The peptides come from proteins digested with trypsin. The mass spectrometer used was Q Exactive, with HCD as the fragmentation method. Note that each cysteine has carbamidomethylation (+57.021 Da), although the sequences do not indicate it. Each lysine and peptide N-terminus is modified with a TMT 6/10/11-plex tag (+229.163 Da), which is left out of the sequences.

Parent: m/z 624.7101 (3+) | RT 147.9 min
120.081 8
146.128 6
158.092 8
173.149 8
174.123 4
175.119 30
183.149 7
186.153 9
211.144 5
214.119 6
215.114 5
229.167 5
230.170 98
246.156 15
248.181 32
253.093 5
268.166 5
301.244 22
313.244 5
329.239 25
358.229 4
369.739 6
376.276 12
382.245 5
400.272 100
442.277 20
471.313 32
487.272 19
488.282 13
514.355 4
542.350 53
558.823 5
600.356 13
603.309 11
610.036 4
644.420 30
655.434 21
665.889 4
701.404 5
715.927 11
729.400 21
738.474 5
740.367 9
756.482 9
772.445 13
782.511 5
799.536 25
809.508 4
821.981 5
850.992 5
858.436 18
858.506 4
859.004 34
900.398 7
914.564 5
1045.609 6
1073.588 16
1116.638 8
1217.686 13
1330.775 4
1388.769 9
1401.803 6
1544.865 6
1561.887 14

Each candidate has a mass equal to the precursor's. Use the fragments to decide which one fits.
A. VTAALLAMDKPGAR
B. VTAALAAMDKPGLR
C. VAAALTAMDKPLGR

C, that is, VAAALTAMDKPLGR. b and y ion matches: 4 for A, 13 for B and 21 for C.

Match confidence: almost certain, 99%
Fragment annotation: 158.092 is y1-NH3, 175.119 is y1, 183.149 is internal PL-CO, 211.144 is internal PL, 214.119 is internal AAA, 215.114 is y2-NH3, 230.170 is intact tag, 268.166 is internal PLG, 301.244 is a1, 329.239 is b1, 400.272 is b2, 442.277 is y4, 471.313 is b3, 514.355 is a4, 542.350 is b4, 558.823 is y8²⁺, 655.434 is b5, 665.889 is y10²⁺, 701.404 is y11²⁺, 715.927 is b10²⁺, 738.474 is b6-H2O, 756.482 is b6, 772.445 is y13²⁺, 782.511 is y5-NH3, 799.536 is y5, 809.508 is b7-H2O, 914.564 is y6, 1045.609 is y7, 1073.588 is b9, 1116.638 is y8, 1217.686 is y9, 1330.775 is y10, 1401.803 is y11